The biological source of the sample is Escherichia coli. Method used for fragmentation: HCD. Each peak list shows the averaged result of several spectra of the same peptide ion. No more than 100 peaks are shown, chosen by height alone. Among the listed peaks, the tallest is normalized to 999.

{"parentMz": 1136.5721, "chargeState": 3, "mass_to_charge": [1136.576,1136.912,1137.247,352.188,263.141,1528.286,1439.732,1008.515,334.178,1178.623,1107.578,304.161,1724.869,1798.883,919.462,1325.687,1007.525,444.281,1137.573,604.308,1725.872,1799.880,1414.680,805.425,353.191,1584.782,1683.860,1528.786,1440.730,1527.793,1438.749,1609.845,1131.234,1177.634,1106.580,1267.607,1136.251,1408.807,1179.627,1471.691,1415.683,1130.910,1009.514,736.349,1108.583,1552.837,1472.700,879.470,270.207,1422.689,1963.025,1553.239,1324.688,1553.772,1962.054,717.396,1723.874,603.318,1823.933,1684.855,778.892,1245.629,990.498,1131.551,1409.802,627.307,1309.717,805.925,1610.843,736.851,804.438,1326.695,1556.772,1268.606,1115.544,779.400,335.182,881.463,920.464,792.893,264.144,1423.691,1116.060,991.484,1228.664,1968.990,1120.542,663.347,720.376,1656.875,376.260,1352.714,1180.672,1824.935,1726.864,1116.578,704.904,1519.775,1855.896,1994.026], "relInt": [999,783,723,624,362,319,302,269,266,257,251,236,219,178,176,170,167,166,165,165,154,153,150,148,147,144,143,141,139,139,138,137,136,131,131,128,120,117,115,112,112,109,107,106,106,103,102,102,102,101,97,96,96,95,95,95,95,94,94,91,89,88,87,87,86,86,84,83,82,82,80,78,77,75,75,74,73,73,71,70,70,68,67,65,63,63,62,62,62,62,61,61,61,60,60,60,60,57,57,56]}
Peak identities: 304.16 -> y2; 604.31 -> y5; 717.40 -> y6; 1008.52 -> y8; 1107.58 -> y9; 1178.62 -> y10; 1325.69 -> y11; 663.35 -> y11 2+; 1439.73 -> y12; 720.38 -> y12 2+; 1552.84 -> y13; 1609.85 -> y14; 805.43 -> y14 2+; 1724.87 -> y15; 1823.93 -> y16; 1994.03 -> y18; 804.44 -> b8; 919.46 -> b9; 1120.54 -> b11; 1267.61 -> b12; 1414.68 -> b13; 1471.69 -> b14; 736.35 -> b14 2+; 1584.78 -> b15; 792.89 -> b15 2+; 1683.86 -> b16; 1798.88 -> b17; 1855.90 -> b18; 1968.99 -> b19; 1115.54 -> b21 2+; 990.50 -> y8-H2O; 991.48 -> y8-NH3; 1422.69 -> y12-NH3; 1556.77 -> a15; 1130.91 -> prec-NH3 3+; 1136.58 -> prec 3+; 334.18 -> YLG internal; 335.18 -> YLG internal isotope; 736.85 -> b14 2+ isotope; 805.93 -> y14 2+ isotope; 920.46 -> b9 isotope; 1009.51 -> y8 isotope; 1108.58 -> y9 isotope; 1116.06 -> b21 2+ isotope; 1116.58 -> b21 2+ 2nd isotope; 1131.23 -> prec-NH3 3+ isotope; 1131.55 -> prec-NH3 3+ 2nd isotope; 1136.91 -> prec 3+ isotope; 1137.25 -> prec 3+ 2nd isotope; 1137.57 -> prec 3+ 3rd isotope; 1179.63 -> y10 isotope; 1268.61 -> b12 isotope; 1326.70 -> y11 isotope; 1415.68 -> b13 isotope; 1423.69 -> y12-NH3 isotope; 1440.73 -> y12 isotope; 1472.70 -> b14 isotope; 1610.84 -> y14 isotope; 1684.86 -> b16 isotope; 1725.87 -> y15 isotope; 1726.86 -> y15 2nd isotope; 1799.88 -> b17 isotope; 1824.94 -> y16 isotope
Peptide call: VGGVATYRN[Deamidated]SNFFGLVDGLNFAVQYLGKN[Deamidated]ER, probability 0.90; alternatively VGGVATYRNSN[Deamidated]FFGLVDGLNFAVQYLGKN[Deamidated]ER, probability 0.05
Modified residues: deamidation on N9 and deamidation on N29
Elemental formula: C154H231N41O47
Share of listed intensity explained: 68%
Backbone bonds with an ion: 18 of 30
Source protein: Outer membrane porin F (ompF, P02931)